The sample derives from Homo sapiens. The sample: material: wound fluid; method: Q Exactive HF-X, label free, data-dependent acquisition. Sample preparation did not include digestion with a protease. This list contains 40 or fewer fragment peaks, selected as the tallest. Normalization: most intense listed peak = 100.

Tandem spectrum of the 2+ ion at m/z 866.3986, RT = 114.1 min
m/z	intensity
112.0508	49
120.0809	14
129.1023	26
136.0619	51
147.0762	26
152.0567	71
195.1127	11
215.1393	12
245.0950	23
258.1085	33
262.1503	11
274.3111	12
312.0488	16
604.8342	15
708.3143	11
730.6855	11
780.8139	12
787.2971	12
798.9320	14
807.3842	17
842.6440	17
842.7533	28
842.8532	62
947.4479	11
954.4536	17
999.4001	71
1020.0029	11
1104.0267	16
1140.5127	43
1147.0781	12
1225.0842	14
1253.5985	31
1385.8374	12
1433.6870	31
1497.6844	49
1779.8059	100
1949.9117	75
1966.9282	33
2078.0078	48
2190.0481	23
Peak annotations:
- y2 +SR, 262.1503
- y6, 708.3143
- y7 +V, 807.3842
- y8 +F, 954.4536
- y10 +GE, 1140.5127
- y11 +L, 1253.5985
- y13 +PM(ox), 1497.6844
- y13-CH4SO, 1433.6870
- imm. F, 120.0809
Suggested sequence: FSPM(ox)LGEFVSETESR (confidence 99%)
Modifications: oxidation on M4; Monoisotopic mass: 1730.7822 Da; Mass error: +0.3 ppm; Bond coverage: 7 of 14; Species: Homo sapiens; Observed mass: 1730.783 Da; Order not shown by the fragments: F1-S2, P3-M4, G6-E7, S10-E13, S14-R15